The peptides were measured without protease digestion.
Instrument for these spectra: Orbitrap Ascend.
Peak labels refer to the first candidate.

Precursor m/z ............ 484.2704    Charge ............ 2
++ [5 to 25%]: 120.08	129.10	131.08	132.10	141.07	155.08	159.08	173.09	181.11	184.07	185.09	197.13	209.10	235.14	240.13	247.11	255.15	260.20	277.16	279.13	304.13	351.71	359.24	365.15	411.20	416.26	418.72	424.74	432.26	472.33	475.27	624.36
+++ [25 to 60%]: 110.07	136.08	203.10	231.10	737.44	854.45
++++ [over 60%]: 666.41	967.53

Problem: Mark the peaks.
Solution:
132.10 y1
359.24 y3
472.33 y4
666.41 y6
737.44 y7
231.10 b2
418.72 b8 2+
424.74 y8-H2O 2+
203.10 a2
475.27 prec-H2O 2+
967.53 prec
110.07 imm H

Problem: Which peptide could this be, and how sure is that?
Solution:
1) TEAHGLARL - 99%

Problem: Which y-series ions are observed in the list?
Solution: y1, y3, y4, y6 and y7.

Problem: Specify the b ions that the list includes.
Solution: b2 and b8.

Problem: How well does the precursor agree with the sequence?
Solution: We calculate m/z 484.2696, so the error is +1.6 ppm.